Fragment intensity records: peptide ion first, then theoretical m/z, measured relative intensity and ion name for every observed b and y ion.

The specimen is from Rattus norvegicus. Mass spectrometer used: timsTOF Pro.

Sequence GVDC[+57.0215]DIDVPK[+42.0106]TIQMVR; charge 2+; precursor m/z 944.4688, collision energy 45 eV
peak 272.124 630 = b3
peak 405.228 909 = y3
peak 432.155 621 = b4
peak 533.286 639 = y4
peak 547.182 576 = b5
peak 646.370 333 = y5
peak 660.266 558 = b6
peak 747.418 999 = y6
peak 775.293 711 = b7
peak 874.361 621 = b8
peak 917.524 639 = y7
peak 1014.576 963 = y8
peak 1113.645 594 = y9
peak 1228.672 747 = y10
peak 1242.567 432 = b11
peak 1341.756 612 = y11
peak 1456.783 261 = y12

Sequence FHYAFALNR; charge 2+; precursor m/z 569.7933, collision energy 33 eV
peak 285.135 488 = b2
peak 448.198 918 = b3
peak 473.283 503 = y4
peak 519.235 185 = b4
peak 620.352 466 = y5
peak 691.389 770 = y6
peak 850.425 407 = b7
peak 854.452 999 = y7

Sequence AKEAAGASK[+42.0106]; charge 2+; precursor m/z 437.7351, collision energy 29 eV
peak 200.139 16 = b2
peak 329.182 29 = b3
peak 400.219 15 = b4
peak 475.251 33 = y5
peak 528.278 26 = b6
peak 546.288 171 = y6
peak 675.331 999 = y7
peak 803.426 55 = y8

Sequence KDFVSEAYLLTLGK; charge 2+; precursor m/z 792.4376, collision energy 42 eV
peak 244.129 598 = b2
peak 317.218 696 = y3
peak 391.198 676 = b3
peak 418.266 519 = y4
peak 490.266 999 = b4
peak 531.350 450 = y5
peak 644.434 480 = y6
peak 706.341 637 = b6
peak 777.378 725 = b7
peak 878.535 588 = y8
peak 940.441 539 = b8
peak 1007.577 774 = y9
peak 1053.525 509 = b9
peak 1094.609 441 = y10
peak 1166.609 539 = b10
peak 1193.678 509 = y11
peak 1267.657 98 = b11
peak 1340.746 245 = y12